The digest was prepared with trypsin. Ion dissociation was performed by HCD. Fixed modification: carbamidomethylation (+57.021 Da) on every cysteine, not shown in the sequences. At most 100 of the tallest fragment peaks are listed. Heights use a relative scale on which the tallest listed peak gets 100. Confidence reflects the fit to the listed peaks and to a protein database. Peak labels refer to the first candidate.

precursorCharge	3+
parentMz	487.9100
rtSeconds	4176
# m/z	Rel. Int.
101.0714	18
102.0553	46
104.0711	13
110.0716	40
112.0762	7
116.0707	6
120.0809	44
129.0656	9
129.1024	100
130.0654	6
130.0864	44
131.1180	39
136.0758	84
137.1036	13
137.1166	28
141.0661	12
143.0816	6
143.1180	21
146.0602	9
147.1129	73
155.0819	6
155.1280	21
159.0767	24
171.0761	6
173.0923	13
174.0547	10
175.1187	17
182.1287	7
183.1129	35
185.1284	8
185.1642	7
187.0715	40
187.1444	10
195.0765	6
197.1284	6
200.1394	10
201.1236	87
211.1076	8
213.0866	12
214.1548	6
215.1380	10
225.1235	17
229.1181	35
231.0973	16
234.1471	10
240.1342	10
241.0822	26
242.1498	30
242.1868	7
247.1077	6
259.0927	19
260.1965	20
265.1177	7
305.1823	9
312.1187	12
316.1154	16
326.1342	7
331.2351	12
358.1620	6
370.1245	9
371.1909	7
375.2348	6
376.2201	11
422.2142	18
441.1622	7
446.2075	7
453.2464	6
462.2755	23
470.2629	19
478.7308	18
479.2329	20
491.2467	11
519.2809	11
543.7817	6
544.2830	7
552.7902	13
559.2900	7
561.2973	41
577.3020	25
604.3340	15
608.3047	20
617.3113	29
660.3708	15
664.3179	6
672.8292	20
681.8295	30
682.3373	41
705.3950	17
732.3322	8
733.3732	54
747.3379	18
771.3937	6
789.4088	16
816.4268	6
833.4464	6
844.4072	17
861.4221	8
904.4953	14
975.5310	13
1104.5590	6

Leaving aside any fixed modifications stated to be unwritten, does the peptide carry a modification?
Yes. Modification list: deamidation on N9.

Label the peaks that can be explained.
ion	m/z
y1	147.1129
y2	260.1965
y3	331.2351
y4	462.2755
y5	577.3020
y6	705.3950
y7	833.4464
y8	904.4953
y9	975.5310
y10	1104.5590
y10^2	552.7902
y11^2	617.3113
y12^2	681.8295
b2	229.1181
b3	358.1620
y1-H2O	129.1024
y1-NH3	130.0864
y2-H2O	242.1868
y7-NH3	816.4268
y10-H2O^2	543.7817
y10-NH3^2	544.2830
y11-H2O^2	608.3047
y12-H2O^2	672.8292
b2-H2O	211.1076
a2	201.1236
int. KN(deam)MA	446.2075
immonium Q	101.0714
immonium E	102.0553
y12^2 13C	682.3373

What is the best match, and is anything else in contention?
VEEEAAQKN(deam)MALK (prob. 0.90)
Probable co-eluting peptide: LQELDAASK [z=2] - y2 234.1471, b2 242.1498, y3 305.1823, b3 371.1909, y4 376.2201, y5 491.2467, y6 604.3340, y7 733.3732